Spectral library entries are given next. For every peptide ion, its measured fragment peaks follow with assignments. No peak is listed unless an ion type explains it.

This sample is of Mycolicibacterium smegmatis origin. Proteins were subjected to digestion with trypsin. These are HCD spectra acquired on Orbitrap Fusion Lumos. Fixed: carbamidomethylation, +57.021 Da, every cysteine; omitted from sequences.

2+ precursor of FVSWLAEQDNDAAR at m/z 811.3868
219.148 [36] [a2]
247.144 [18] [b2]
274.118 [17] [int SW]
387.200 [11] [int SWL]
502.242 [13] [b4-H2O]
546.259 [16] [y5]
661.284 [18] [y6]
789.347 [18] [y7]
918.387 [46] [y8]
989.423 [100] [y9]
1102.508 [42] [y10]
1375.618 [18] [y12]
Confidence: confident

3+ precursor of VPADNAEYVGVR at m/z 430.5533
136.075 [67] [imm. Y]
158.091 [16] [y1-NH3]
175.118 [73] [y1]
230.076 [8] [int DN]
257.160 [19] [y2-NH3]
274.186 [8] [y2]
284.122 [15] [int PAD]
331.207 [100] [y3]
413.249 [43] [y4-NH3]
497.233 [19] [b5]
540.276 [8] [a6]
568.271 [23] [b6]
593.338 [67] [y5]
598.242 [7] [int PADNAE]
680.288 [9] [b7-NH3]
697.312 [19] [b7]
Confidence: confident

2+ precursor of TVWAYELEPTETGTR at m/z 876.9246
159.091 [37] [imm. W]
173.128 [16] [a2]
201.122 [12] [b2]
230.128 [10] [int WA-CO]
235.106 [4] [int AY]
258.123 [14] [int WA]
265.117 [4] [int YE-CO]
293.113 [5] [int YE]
364.150 [4] [int AYE]
387.201 [18] [b3]
434.233 [7] [y4]
440.226 [4] [b4-H2O]
458.238 [25] [b4]
546.250 [5] [y5-NH3]
603.291 [6] [b5-H2O]
664.323 [5] [y6]
732.330 [4] [b6-H2O]
743.365 [5] [y7-H2O]
750.349 [4] [b6]
761.375 [100] [y7]
872.408 [5] [y8-H2O]
890.418 [49] [y8]
1003.500 [39] [y9]
1114.535 [8] [y10-H2O]
1132.544 [31] [y10]
1295.605 [30] [y11]
1366.637 [11] [y12]
1552.722 [5] [y13]
Confidence: confident